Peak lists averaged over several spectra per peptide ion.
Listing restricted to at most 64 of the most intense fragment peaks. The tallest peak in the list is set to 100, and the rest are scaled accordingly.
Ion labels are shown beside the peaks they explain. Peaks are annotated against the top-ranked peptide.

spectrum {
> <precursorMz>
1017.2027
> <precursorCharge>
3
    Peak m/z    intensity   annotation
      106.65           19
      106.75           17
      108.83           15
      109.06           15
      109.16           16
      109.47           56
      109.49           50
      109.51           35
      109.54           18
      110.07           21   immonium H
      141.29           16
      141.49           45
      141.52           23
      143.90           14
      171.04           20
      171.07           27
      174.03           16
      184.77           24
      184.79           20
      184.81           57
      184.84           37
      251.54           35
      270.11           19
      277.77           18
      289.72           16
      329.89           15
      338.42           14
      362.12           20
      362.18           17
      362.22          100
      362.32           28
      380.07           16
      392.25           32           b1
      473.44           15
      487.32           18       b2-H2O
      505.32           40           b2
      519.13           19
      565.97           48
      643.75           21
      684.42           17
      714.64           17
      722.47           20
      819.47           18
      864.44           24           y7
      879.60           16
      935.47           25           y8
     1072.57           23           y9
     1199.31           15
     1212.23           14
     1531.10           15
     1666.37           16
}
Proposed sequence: [+304.2054]-SLPFSVTEGPDGYPLIHANYLGEIR [60%] / something else [40%]

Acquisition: The sample material stems from Arabidopsis thaliana. Ions fragmented via HCD.